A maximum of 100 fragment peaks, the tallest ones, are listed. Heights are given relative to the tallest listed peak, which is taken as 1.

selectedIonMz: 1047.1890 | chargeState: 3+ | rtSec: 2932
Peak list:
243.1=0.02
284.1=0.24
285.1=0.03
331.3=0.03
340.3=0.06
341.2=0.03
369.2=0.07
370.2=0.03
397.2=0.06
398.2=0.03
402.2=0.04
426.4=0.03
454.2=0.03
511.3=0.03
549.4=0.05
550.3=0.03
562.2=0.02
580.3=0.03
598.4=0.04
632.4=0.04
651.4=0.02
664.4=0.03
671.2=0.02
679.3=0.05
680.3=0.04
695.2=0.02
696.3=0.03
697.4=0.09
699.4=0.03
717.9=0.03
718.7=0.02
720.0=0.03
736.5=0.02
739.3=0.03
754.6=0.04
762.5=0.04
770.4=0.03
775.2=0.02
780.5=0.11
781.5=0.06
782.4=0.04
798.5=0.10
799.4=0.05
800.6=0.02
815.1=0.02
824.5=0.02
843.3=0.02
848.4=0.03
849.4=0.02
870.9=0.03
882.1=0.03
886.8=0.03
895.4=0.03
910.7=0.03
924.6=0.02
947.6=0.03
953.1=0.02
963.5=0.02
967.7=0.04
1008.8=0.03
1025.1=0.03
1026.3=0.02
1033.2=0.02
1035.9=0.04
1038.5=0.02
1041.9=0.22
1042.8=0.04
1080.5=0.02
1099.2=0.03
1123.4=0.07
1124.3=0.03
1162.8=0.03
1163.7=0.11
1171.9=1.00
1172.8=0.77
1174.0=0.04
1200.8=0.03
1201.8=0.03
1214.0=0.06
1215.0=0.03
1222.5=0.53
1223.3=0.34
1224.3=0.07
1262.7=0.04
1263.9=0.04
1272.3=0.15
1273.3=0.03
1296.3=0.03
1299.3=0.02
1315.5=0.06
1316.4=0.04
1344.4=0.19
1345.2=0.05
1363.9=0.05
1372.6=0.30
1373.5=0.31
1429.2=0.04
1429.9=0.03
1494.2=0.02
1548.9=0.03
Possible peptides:
1. GPEIGGSVTPPTNLGDVNGDGNKDALDFAALK: secure, 99%
Formula: C135H215N37O49
Mass error: -0.6 ppm
Backbone bonds with an ion: 15 of 31
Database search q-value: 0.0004
Protein match: Glucanase (Ccel_0732, B8I7V4)
Protein's organism: Ruminiclostridium cellulolyticum
Order taken from the database: G1-E3, P11-D16, N18-K23, D24-L26, A30-K32
Labelled peaks:
331.3 → y(3)
402.2 → y(4)
549.4 → y(5)
664.4 → y(6)
963.5 → y(9)
1548.9 → y(15)
824.5 → y(16)++
1171.9 → y(23)++
1222.5 → y(24)++
1372.6 → y(28)++
284.1 → b(3)
397.2 → b(4)
454.2 → b(5)
511.3 → b(6)
598.4 → b(7)
697.4 → b(8)
798.5 → b(9)
895.4 → b(10)
580.3 → b(7)-H2O
780.5 → b(9)-H2O
781.5 → b(9)-H2O isotope
799.4 → b(9) isotope

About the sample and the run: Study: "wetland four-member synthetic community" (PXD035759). Sample details: organism: Ruminiclostridium cellulolyticum + Desulfovibrio vulgaris + Methanospirillum hungatei + Methanosaeta concilii; strain: H10 + Hildenborough + JF-1 + GP6; material: cells (quad-culture cell pellet); medium: modified VM medium with 10 g/L cellulose. Cleaved with trypsin. Run on LTQ Orbitrap Elite, fragmented with HCD. Fragments were measured at unit resolution, so match them within 0.5 m/z.